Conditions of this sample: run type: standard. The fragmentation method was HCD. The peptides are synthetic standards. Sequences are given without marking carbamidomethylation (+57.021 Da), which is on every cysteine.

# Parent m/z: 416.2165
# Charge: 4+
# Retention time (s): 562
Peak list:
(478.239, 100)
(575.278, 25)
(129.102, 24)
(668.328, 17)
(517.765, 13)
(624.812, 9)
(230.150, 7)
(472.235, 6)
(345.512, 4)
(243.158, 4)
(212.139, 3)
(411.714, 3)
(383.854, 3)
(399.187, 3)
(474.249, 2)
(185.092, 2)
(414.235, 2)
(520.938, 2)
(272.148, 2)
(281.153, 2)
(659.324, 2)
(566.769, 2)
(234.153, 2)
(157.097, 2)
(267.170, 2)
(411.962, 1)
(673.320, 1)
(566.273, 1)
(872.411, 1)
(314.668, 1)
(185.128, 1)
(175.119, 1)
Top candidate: TKPSVDSTREEKER
Confidence in the match: 99%
Modified residues: none
Elemental formula: C67H116N22O27
Neutral mass: 1660.837 Da
Residues whose order the peaks leave open: T8-E10, E11-E13
Fragment annotation: 157.097 (int PS-CO) | 175.119 (y1) | 185.092 (int PS) | 212.139 (b2-H2O) | 230.150 (b2) | 272.148 (y4-H2O++) | 281.153 (y4++) | 314.668 (b6++) | 345.512 (y8+++) | 383.854 (y9+++) | 399.187 (int PSVD) | 411.714 (p-H2O++++) | 411.962 (p-NH3++++) | 414.235 (b4) | 474.249 (y7++) | 478.239 (y12+++) | 517.765 (y8++) | 520.938 (y13+++) | 566.273 (y9-H2O++) | 566.769 (y9-NH3++) | 575.278 (y9++) | 624.812 (y10++) | 659.324 (y11-H2O++) | 668.328 (y11++) | 673.320 (y5-NH3)